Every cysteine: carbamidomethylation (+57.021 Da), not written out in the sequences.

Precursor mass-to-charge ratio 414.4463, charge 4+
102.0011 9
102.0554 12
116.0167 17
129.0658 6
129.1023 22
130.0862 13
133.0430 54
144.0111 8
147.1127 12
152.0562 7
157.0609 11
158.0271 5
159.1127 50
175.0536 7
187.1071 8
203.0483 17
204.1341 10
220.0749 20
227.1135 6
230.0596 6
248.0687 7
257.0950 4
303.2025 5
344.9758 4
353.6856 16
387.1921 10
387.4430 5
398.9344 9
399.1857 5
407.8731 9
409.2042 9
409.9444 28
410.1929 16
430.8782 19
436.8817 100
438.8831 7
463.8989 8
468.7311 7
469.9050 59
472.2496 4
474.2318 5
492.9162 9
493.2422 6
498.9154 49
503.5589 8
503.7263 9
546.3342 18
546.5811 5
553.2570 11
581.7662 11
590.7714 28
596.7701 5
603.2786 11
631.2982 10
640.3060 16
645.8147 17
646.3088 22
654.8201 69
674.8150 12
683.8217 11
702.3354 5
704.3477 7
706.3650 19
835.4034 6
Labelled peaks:
436.8817  y11+++
654.8201  y11++
469.9050  y12+++
133.0430  a1
498.9154  y13+++
409.9444  precursor-H2O++++
129.1023  y1-H2O
646.3088  y11-NH3++
220.0749  a2
706.3650  y6
546.3342  y5
645.8147  y11-H2O++
353.6856  y6++
410.1929  precursor-NH3++++
130.0862  y1-NH3
102.0554  imm E
147.1127  y1
204.1341  y2
407.8731  y10+++
409.2042  y7-H2O++
187.1071  y2-NH3
503.5589  b13+++
248.0687  b2
468.7311  y8++
704.3477  y12++
230.0596  b2-H2O
835.4034  y7
474.2318  internal-SRET
303.2025  y3
472.2496  internal-VSRE
Leading candidate: CSVSRETECSRVGK (prob. 99%)
Formula: C63H111N23O25S2 | Precursor error: -0.1 ppm | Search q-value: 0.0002 | Source protein: Histone-arginine methyltransferase CARM1 (CARM1, Q86X55) | Organism: Homo sapiens | Residues the ladder does not order: R5-E6, S10-R11

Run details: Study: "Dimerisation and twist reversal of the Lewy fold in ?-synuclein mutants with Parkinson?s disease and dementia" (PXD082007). Organism(s): Homo sapiens. Sample details: material: brain; extract: sarkosyl-insoluble fraction; method: label-free LC-MS/MS, Q Exactive Plus. Proteins were digested with trypsin. Method used for fragmentation: HCD.